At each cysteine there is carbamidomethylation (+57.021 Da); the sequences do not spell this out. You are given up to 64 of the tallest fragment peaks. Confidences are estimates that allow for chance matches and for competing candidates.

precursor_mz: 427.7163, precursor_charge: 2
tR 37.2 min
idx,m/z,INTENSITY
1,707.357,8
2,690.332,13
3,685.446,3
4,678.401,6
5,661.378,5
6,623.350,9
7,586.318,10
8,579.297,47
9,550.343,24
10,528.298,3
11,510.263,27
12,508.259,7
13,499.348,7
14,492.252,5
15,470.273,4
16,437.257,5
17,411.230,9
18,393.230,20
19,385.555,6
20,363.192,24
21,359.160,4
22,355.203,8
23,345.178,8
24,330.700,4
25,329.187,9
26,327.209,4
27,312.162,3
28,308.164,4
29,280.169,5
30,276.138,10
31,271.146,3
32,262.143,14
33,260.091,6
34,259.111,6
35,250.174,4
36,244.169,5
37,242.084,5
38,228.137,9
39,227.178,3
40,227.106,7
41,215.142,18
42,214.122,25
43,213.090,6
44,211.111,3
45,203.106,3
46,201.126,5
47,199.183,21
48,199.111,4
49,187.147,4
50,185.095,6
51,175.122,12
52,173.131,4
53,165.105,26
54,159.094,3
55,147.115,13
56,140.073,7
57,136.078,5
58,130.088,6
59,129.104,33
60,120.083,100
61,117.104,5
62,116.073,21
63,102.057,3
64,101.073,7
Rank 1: FQADFAR, 99%
Mods: none; Calculated mass: 853.4083 Da
Matched peaks:
mz,ion
101.073,Imm-Q
120.083,Imm-F
175.122,y1+
259.111,b2-NH3+
276.138,b2+
345.178,y6-H2O++
393.230,y3+
508.259,y4+
579.297,y5+
690.332,y6-NH3+
707.357,y6+

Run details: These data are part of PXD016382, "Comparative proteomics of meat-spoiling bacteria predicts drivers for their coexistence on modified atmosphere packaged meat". Sample conditions: material: bacterial cells; medium: meat simulation medium; time: exponential growth phase. Proteins were digested with trypsin. Mass spectrometer: Q Exactive HF-X. Fragmentation method: HCD.